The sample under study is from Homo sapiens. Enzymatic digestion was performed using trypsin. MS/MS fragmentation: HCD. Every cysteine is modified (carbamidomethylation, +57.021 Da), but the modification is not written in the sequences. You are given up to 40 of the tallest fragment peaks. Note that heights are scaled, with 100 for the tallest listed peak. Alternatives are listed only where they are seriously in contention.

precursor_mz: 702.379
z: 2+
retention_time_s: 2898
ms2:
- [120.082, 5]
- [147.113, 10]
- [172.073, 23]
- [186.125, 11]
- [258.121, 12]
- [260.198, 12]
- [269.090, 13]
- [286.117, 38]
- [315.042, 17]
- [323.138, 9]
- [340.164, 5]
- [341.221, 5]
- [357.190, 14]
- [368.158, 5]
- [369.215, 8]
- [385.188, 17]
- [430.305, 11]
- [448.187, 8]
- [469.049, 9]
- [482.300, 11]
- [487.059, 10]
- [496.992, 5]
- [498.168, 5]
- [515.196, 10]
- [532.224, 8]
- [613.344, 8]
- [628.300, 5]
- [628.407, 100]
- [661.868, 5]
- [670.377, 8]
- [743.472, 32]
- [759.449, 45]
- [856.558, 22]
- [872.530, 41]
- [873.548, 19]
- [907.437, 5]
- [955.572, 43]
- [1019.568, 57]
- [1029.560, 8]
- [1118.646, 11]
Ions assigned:
| m/z | ion |
|---|---|
| 147.113 | y1 +K |
| 260.198 | y2 +I |
| 430.305 | y4 +GI |
| 628.407 | y6 +PT |
| 759.449 | y7 +M |
| 872.530 | y8 +L |
| 1019.568 | y9 +M(+15.99) |
| 1118.646 | y10 +V |
| 172.073 | b2 +GN |
| 286.117 | b3 +N |
| 385.188 | b4 +V |
| 532.224 | b5 +M(+15.99) |
| 955.572 | y9-CH4SO |
| 269.090 | b3-NH3 |
| 368.158 | b4-NH3 |
| 515.196 | b5-NH3 |
| 258.121 | a3 |
| 357.190 | a4 |
| 670.377 | p-CH4SO++ |
| 369.215 | internal-PTGI |
| 482.300 | internal-PTGII |
Ranked matches:
* GNNVM(+15.99)LMPTGIIK: firm
Molecular formula: C60H106N16O18S2
Theoretical neutral mass: 1402.7312 Da
Explained intensity: 72%
Cleavages seen: 9 of 12
Taxon: Homo sapiens
Stretches of unproven order: G1-N2, P8-T9, G10-I11